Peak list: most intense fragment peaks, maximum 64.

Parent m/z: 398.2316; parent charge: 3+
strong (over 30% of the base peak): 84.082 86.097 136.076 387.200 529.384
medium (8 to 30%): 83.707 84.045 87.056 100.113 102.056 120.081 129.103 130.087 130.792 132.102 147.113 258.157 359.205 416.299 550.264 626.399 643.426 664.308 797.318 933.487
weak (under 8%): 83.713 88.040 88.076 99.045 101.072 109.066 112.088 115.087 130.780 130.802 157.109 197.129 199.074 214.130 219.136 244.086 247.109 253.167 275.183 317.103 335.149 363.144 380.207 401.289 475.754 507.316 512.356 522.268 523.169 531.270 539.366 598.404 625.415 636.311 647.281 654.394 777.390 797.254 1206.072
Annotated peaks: {"imm. E-H2O": 84.05, "imm. K-NH3": 84.08, "imm. L/I": 86.10, "imm. N": 87.06, "imm. E": 102.06, "imm. R-NH3": 112.09, "y1-H2O": 129.10, "y1-NH3": 130.09, "imm. Y": 136.08, "y1": 147.11, "b2": 258.16, "a3": 359.21, "b3": 387.20, "y3": 416.30, "y4-NH3": 512.36, "a4": 522.27, "y4": 529.38, "b4": 550.26, "y5-NH3": 626.40, "a5": 636.31, "y5": 643.43, "b5-NH3": 647.28, "b5": 664.31, "b6": 777.39, "b7": 933.49}
Peptide matches: {"RTEYNLRLK": "high"}
Mods: none
Formula: C52H89N17O15
Theoretical neutral mass: 1191.6724 Da
Bond coverage: 7 of 8
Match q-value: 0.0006
Source protein: Plectin (PLEC, Q15149)
Protein's organism: Homo sapiens
Residues whose order the peaks leave open: R1-T2

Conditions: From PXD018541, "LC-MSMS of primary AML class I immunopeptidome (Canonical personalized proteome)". The analysed material came from Homo sapiens. About 98 million thawed leukemic blasts were snap-frozen. MHC class I peptides were immunopurified and analysed by label-free LC-MS/MS on a Q Exactive HF, mostly in two technical replicates per sample. Experimental condition: material: leukemic blasts; clinical group: acute myeloid leukemia; extract: MHC class I peptides. The experiment did not involve protease digestion of the sample. Acquired on Q Exactive HF.